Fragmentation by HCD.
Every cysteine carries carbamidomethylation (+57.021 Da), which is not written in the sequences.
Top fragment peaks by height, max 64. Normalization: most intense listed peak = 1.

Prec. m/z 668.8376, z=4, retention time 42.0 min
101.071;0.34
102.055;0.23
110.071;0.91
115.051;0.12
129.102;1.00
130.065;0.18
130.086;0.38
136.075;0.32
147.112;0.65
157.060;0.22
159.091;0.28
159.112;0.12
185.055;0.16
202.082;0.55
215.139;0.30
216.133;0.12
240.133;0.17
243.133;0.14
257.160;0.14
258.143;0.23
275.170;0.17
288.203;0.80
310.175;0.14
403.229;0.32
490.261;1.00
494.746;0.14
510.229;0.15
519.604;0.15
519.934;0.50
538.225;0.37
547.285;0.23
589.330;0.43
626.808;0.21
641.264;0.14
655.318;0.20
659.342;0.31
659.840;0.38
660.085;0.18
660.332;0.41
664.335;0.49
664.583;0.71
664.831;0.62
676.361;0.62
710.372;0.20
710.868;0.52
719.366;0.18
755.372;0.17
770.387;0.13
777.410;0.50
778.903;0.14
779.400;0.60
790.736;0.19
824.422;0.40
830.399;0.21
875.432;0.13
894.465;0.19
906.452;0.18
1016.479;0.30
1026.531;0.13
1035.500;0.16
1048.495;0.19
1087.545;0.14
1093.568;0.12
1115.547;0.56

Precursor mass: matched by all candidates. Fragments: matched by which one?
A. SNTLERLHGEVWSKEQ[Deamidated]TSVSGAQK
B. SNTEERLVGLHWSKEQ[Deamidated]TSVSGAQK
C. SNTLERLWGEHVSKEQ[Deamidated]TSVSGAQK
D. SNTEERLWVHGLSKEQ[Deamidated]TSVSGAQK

Answer: D

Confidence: almost certain
Matched peaks:
  101.071 immonium Q
  102.055 immonium E
  110.071 immonium H
  129.102 y1-H2O
  130.086 y1-NH3
  147.112 y1
  159.091 immonium W
  185.055 b2-NH3
  202.082 b2
  216.133 internal-SK
  257.160 y2-H2O
  258.143 y2-NH3
  275.170 y2
  403.229 y4
  490.261 y5
  519.934 y15 3+
  589.330 y6
  626.808 b10 2+
  655.318 b11 2+
  664.335 precursor-H2O 4+
  664.583 precursor-NH3 4+
  664.831 precursor-NH3 4+ isotope
  676.361 y7
  710.868 y14 2+
  755.372 b13 2+
  770.387 y15-H2O 2+
  777.410 y8
  779.400 y15 2+
  790.736 y21 3+
  824.422 y22 3+
  830.399 b7
  875.432 b15-NH3 2+
  906.452 y9
  1016.479 b8
  1035.500 y10
  1087.545 a9
  1115.547 b9